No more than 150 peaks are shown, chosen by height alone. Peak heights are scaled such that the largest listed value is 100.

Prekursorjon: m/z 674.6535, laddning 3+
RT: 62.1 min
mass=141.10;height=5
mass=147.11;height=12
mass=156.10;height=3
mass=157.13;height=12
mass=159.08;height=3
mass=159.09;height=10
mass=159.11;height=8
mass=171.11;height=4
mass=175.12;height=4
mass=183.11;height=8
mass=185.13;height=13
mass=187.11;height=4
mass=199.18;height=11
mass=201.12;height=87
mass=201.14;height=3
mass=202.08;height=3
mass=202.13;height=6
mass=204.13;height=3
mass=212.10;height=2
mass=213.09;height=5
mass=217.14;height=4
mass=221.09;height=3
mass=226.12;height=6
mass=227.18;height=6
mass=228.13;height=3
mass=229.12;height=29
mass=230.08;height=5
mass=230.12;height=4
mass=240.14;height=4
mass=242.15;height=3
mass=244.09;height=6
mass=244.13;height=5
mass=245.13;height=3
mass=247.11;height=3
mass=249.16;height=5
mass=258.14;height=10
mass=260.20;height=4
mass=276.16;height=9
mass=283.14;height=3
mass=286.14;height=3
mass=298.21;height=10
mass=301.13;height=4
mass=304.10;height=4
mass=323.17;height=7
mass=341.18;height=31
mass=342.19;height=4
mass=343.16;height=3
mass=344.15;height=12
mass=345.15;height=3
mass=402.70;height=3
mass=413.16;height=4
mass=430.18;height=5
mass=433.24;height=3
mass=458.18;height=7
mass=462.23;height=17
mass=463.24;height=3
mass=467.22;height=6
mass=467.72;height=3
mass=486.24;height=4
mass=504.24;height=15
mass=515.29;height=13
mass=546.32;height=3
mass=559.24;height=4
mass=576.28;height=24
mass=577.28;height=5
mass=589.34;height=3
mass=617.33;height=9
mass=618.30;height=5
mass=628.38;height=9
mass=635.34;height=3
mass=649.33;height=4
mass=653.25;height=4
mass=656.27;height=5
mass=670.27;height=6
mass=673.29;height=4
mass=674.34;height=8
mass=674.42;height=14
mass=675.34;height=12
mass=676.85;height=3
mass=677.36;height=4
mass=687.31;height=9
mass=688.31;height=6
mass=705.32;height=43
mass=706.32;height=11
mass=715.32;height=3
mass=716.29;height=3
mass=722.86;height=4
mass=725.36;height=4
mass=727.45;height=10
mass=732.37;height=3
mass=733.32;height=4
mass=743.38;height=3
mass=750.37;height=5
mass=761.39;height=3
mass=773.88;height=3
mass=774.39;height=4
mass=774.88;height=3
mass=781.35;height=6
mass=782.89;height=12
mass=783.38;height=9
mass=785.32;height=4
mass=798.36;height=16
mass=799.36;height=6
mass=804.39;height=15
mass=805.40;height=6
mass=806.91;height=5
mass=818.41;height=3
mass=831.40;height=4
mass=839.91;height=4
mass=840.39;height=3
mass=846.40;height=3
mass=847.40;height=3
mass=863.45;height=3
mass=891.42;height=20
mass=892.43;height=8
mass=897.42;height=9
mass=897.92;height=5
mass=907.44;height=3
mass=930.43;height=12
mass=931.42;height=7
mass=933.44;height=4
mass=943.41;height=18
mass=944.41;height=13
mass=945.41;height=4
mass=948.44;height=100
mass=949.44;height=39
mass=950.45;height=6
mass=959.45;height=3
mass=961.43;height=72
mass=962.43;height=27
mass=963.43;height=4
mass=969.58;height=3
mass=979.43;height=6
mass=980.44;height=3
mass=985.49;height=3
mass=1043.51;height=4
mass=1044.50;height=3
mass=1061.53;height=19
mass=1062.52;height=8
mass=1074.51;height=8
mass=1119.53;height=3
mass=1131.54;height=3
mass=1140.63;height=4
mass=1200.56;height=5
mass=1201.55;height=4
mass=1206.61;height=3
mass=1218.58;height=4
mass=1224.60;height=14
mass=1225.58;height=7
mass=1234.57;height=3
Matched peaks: 948.44 y_8; 201.12 a_2; 961.43 b_8; 705.32 y_5; 949.44 y_8 M+1; 341.18 internal PDK; 229.12 b_2; 962.43 b_8 M+1; 576.28 y_4; 891.42 y_7; 1061.53 y_9; 943.41 b_8-H2O; 462.23 y_3; 798.36 b_7; 804.39 y_6; 504.24 internal PDKY; 1224.60 y_10; 944.41 b_8-H2O M+1; 147.11 y_1; 930.43 y_8-H2O; 344.15 b_3; 782.89 y_13++; 706.32 y_5 M+1; 258.14 y_2-H2O; 159.09 imm W; 617.33 internal PDKYI; 897.42 y_15++; 687.31 y_5-H2O; 276.16 y_2; 783.38 y_13++ M+1; 159.11 internal SV-CO; 1062.52 y_9 M+1; 892.43 y_7 M+1; 1074.51 b_9; 458.18 b_4; 950.45 y_8 M+2; 244.09 internal EN; 670.27 b_6; 799.36 b_7 M+1; 688.31 y_5-H2O M+1; 202.13 a_2 M+1; 230.08 internal DN; 1200.56 b_11-H2O; 577.28 y_4 M+1; 213.09 internal PD; 897.92 y_15++ M+1; 244.13 internal DK; 342.19 internal PDK M+1; 963.43 b_8 M+2; 839.91 y_14++; 301.13 internal NW; 171.11 internal IG; 653.25 b_6-NH3; 187.11 internal SV; 1043.51 y_9-H2O; 945.41 b_8-H2O M+2; 774.39 y_13-H2O++ M+1; 202.08 internal DN-CO; 402.70 y_6++; 676.85 y_11++; 463.24 y_3 M+1; 345.15 b_3 M+1; 773.88 y_13-H2O++; 1044.50 y_9-NH3; 1131.54 b_10; 343.16 internal LDN; 212.10 internal NP
Likeliest peptide: DLDNPDKYIGSVENWEK, 99%
Error: +0.4 ppm
Matched intensity: 69%
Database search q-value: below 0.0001
Order not shown by the fragments: D1-L2, P5-D6

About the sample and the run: The sample material stems from Maribacter sp. MAR_2009_72. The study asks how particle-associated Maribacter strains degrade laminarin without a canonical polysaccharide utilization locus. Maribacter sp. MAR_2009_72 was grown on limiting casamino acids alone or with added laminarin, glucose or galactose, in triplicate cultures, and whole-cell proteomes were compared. Conditions of this sample: strain: MAR_2009_72 (DSM 29384); material: cells; medium: HaHa_100V with 0.3 g/L casamino acids; treatment: galactose; dose: 2 g/L; time: harvest at OD600 0.25. Digestion of the proteins employed trypsin. Peptides were fragmented with HCD and the spectra were recorded on Q Exactive HF.